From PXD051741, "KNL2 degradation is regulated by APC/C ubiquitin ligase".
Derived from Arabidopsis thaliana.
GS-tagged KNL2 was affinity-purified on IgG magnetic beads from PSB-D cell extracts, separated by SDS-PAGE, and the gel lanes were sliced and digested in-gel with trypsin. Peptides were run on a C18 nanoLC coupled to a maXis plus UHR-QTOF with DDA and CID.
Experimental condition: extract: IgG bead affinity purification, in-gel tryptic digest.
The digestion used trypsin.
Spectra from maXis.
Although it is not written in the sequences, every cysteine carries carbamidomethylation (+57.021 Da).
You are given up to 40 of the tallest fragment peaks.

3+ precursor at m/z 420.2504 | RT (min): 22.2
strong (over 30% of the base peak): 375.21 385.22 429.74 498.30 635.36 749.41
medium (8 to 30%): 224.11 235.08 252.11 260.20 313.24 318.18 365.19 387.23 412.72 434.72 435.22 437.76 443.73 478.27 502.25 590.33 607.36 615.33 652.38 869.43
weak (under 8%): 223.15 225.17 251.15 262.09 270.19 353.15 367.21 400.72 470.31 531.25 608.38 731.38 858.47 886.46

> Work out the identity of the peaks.
int HN-CO 224.11 | int LH 251.15 | int HN 252.11 | y2+ 260.20 | b2+ 270.19 | b5++ 318.18 | int LHN 365.19 | b3-H2O+ 367.21 | b6++ 375.21 | b3+ 385.22 | b7-NH3++ 435.22 | y7++ 437.76 | b7++ 443.73 | a4+ 470.31 | int NHIL 478.27 | b4+ 498.30 | int LHNH 502.25 | y5-NH3+ 607.36 | b5+ 635.36 | b6+ 749.41 | a7+ 858.47 | b7-NH3+ 869.43 | b7+ 886.46

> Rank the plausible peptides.
RLDLHNHILK
ID confidence: confident, 99%

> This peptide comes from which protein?
Pentatricopeptide repeat-containing protein At3g49240, mitochondrial (EMB1796, Q9M3A8), residues 95 to 104; the same sequence is also encoded elsewhere (other genes: 1).

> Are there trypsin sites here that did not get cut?
The enzyme failed to cut after R1, giving a count of 1.

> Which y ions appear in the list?
y2 and y7.